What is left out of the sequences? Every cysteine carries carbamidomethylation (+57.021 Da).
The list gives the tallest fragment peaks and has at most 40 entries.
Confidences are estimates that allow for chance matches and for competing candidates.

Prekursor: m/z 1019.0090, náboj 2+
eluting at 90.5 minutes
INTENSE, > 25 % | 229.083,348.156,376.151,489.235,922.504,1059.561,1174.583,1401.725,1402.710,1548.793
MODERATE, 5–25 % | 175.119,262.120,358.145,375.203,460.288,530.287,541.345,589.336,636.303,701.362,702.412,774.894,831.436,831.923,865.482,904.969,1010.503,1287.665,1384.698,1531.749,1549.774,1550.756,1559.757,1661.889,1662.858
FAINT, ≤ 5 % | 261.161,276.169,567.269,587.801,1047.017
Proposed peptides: {"[Acetyl]-GEFLFNIDHGYLEALTR": "99%"}
Modifications: acetylation on the N-terminus
Molecular formula: C94H137N23O28
Monoisotopic mass: 2036.0003 Da
Error: +1.5 ppm
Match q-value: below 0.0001
Observed mass: 2036.003 Da
Residues whose order the peaks leave open: G1-E2, A14-L15
Labelled peaks: 376.151 b3, 489.235 b4, 1059.561 y9, 1174.583 y10, 922.504 y8, 1548.793 y13, 1401.725 y12, 348.156 a3, 229.083 b2, 460.288 y4, 774.894 y13 2+, 636.303 b5, 1287.665 y11, 175.119 y1, 1010.503 parent-NH3 2+, 702.412 y6, 701.362 y12 2+, 1384.698 y12-NH3, 589.336 y5, 530.287 y9 2+, 831.436 y14 2+, 358.145 b3-H2O, 865.482 y7, 1531.749 y13-NH3, 904.969 y15 2+, 262.120 internal FN, 1661.889 y14, 375.203 internal LFN, 587.801 y10 2+, 261.161 internal FL, 276.169 y2

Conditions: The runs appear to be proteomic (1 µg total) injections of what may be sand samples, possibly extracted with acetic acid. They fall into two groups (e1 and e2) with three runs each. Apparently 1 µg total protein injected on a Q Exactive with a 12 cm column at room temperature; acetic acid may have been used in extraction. The proteins had been digested by trypsin. Fragmented by HCD.